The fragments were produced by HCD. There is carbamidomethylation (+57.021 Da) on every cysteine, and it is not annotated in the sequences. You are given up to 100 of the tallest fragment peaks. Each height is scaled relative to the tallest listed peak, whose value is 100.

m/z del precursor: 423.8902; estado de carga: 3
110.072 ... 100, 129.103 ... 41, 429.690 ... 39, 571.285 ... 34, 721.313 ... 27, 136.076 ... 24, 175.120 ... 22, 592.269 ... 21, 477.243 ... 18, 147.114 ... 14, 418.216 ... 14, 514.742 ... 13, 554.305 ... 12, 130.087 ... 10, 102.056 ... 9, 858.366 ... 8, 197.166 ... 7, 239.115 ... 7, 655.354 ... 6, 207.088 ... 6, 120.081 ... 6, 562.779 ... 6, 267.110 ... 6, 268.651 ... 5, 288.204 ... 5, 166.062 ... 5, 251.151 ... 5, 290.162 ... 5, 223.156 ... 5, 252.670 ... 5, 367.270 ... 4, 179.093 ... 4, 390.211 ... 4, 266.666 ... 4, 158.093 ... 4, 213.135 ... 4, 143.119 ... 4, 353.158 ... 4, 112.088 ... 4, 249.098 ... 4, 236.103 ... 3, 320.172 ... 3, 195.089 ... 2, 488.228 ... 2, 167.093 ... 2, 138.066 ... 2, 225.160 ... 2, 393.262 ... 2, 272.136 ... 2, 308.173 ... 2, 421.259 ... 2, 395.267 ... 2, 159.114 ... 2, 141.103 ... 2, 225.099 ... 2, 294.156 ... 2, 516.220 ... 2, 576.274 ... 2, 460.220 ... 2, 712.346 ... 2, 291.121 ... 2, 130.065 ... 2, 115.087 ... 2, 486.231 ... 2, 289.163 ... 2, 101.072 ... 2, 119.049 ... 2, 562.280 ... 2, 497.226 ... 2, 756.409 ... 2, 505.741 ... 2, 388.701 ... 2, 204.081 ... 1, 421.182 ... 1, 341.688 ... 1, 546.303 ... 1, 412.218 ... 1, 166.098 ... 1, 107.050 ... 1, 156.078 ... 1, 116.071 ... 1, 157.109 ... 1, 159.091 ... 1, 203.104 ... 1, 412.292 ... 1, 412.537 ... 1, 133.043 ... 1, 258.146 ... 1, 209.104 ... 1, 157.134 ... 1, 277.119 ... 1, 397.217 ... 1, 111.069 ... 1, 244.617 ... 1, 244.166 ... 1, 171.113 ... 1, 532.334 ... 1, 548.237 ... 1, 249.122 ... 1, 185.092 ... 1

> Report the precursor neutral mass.
1268.649 Da, which is the difference m/z − 1.00728 multiplied by 3.

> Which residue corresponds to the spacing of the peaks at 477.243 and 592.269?
They sit 115.026 apart, and that matches aspartate (D) (residue mass 115.027).

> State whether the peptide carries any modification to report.
No modifications to list.

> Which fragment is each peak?
y1 +R (175.12), y2 +N (289.16), y3 +T (390.21), y4 +S (477.24), y5 +D (592.27), y6 +E (721.31), y7 +H (858.37), y7++ (429.69), y8++ +I (486.23), y9++ +G (514.74), y10++ +L (571.29), b4 (412.29), b7++ +HED (397.22), y1-H2O (157.11), y1-NH3 (158.09), y2-NH3 (272.14), y4-NH3 (460.22), y9-H2O++ (505.74), y10-H2O++ (562.28), b2-NH3 (225.16), b3-H2O++ (141.10), b4-NH3 (395.27), b5-NH3++ (266.67), b7-NH3++ (388.70), precursor-NH3+++ (418.22), internal LG-CO (143.12), internal LG (171.11), internal IH-CO (223.16), internal HE-CO (239.12), internal HE-H2O (249.10), internal IH (251.15), internal HE (267.11), internal GIH (308.17), internal LGIH (421.26), imm(E) (102.06), imm(H) (110.07), imm(R-NH3) (112.09)

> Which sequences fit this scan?
KLGIHEDSTNR
P(correct): 99%

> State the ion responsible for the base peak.
The peak at m/z 110.072 is imm(H): the immonium ion of histidine.

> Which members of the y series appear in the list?
y1, y2, y3, y4, y5, y6, y7, y8, y9 and y10.

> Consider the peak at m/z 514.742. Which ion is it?
The ion y9++ gives the peak at m/z 514.742; it corresponds to the last 9 residues (GIHEDSTNR), charge 2+.